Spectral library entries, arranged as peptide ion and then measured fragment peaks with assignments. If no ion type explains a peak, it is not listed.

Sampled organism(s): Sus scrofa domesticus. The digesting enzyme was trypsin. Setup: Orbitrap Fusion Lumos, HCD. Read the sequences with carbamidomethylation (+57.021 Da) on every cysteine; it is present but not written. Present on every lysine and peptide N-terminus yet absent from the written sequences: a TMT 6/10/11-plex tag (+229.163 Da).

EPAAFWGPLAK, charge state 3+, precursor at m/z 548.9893
120.081	50	imm(F)
155.081	11	internal-GP
159.092	61	imm(W)
230.170	57	whole tag
331.218	26	a1
359.213	44	b1
376.276	67	y1
447.313	98	y2
456.266	9	b2
499.308	14	a3
527.303	41	b3
560.397	45	y3
570.345	25	a4
598.340	100	b4
657.450	39	y4
714.471	29	y5
717.413	28	a5
745.408	59	b5
988.507	15	b7
Confidence: 99%